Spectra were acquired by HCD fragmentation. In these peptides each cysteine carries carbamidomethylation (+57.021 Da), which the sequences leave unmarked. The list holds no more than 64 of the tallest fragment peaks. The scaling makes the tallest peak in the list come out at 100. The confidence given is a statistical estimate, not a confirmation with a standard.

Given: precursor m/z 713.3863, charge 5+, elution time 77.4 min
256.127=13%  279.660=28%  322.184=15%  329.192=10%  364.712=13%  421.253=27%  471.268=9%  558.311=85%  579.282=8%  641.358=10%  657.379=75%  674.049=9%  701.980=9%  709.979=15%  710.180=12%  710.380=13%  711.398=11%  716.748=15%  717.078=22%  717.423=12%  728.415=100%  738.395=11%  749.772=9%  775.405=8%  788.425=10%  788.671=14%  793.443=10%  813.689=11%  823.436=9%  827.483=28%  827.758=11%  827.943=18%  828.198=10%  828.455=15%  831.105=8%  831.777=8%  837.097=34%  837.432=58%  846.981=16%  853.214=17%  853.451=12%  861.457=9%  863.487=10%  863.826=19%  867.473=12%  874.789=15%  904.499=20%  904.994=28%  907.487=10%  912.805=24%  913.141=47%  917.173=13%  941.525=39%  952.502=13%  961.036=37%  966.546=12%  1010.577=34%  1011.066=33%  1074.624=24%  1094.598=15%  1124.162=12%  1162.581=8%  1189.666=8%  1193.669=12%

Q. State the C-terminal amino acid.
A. Residue: arginine (R).

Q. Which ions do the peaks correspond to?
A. 322.184 = y2; 421.253 = y3; 558.311 = y4; 279.660 = y4(2+); 657.379 = y5; 329.192 = y5(2+); 728.415 = y6; 364.712 = y6(2+); 827.483 = y7; 941.525 = y8; 471.268 = y8(2+); 846.981 = y16(2+); 904.499 = y17(2+); 961.036 = y18(2+); 1010.577 = y19(2+); 674.049 = y19(3+); 1074.624 = y20(2+); 716.748 = y20(3+); 749.772 = y21(3+); 1189.666 = y22(2+); 793.443 = y22(3+); 863.487 = y24(3+); 701.980 = y33(5+); 256.127 = b3; 837.097 = b25(3+); 874.789 = b26(3+); 912.805 = b27(3+); 1162.581 = b23-NH3(2+); 709.979 = precursor-NH3(5+); 710.180 = precursor-NH3(5+)+i; 710.380 = precursor-NH3(5+)+2i; 717.078 = y20(3+)+i; 837.432 = b25(3+)+i; 863.826 = y24(3+)+i; 904.994 = y17(2+)+i; 913.141 = b27(3+)+i

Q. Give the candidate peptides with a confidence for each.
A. {"GPTGTGESKCPLMVKVLDAVRGSPAINVAVHVFR": "very strong"}